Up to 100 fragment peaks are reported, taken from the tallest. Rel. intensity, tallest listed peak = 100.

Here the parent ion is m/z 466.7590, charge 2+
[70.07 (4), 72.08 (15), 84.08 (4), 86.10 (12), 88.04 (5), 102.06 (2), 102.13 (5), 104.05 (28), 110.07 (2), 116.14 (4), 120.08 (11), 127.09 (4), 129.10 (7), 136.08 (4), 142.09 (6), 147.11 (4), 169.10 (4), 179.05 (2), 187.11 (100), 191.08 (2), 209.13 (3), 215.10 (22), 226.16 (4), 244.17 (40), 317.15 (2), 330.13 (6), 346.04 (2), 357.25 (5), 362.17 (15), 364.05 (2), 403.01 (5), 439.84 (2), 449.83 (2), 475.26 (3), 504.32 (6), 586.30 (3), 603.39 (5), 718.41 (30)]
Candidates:
  DVDVFLPK (confidence 0.99)
Modified residues: none | Molecular formula: C44H69N9O13 | Matched intensity: 78% | Backbone bonds with an ion: 6 of 7 | Protein's organism: Ixodes scapularis | Stretches of unproven order: D1-V2
Peak annotations: 187.11 -> a2 | 244.17 -> y2 | 718.41 -> y6 | 215.10 -> b2 | 362.17 -> internal DVF | 72.08 -> immonium V | 86.10 -> immonium L/I | 120.08 -> immonium F | 129.10 -> y1-H2O | 504.32 -> y4 | 330.13 -> b3 | 603.39 -> y5 | 357.25 -> y3 | 88.04 -> a1 | 70.07 -> immonium P | 226.16 -> y2-H2O | 84.08 -> immonium K-NH3 | 147.11 -> y1 | 475.26 -> internal DVFL

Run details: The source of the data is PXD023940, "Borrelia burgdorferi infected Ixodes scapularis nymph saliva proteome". Experimental condition: organism: Ixodes scapularis; material: saliva. Cleaved with trypsin. Instrument of acquisition: Q Exactive.